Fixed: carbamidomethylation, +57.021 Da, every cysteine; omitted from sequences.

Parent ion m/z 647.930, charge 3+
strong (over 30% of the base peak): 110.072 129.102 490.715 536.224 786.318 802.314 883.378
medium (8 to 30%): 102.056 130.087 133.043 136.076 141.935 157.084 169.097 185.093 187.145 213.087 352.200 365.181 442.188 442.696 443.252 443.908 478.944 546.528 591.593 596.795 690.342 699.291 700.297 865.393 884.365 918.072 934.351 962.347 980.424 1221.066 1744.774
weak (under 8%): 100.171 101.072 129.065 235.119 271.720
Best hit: N[Deamidated]GRPCSECPPSYGGSCR
Est. probability: 0.90
Monoisotopic mass: 1940.7564 Da; Share of listed intensity explained: 42%; Bond coverage: 6 of 16; Protein match: Cysteine-rich secretory protein LCCL domain-containing 2 (CRISPLD2, Q9H0B8); Position in protein: 214-230; Organism: Homo sapiens; Measured neutral mass: 1940.768 Da; Residues the ladder does not order: N1-E7, G13-R17
What each peak is: {"102.056": "imm E", "133.043": "imm C(cam)", "136.076": "imm Y", "442.188": "y(8)^2", "490.715": "y(9)^2", "536.224": "y(5)", "699.291": "y(6)", "786.318": "y(7)", "802.314": "b(7)", "883.378": "y(8)", "934.351": "a(8)", "962.347": "b(8)", "980.424": "y(9)"}

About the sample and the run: The sample was prepared from Homo sapiens. Experimental condition: material: peripheral blood mononuclear cell culture supernatant; treatment: untreated control; extract: secreted proteins; method: Q Exactive shotgun proteomics. Digested with trypsin. Fragmentation mode: HCD.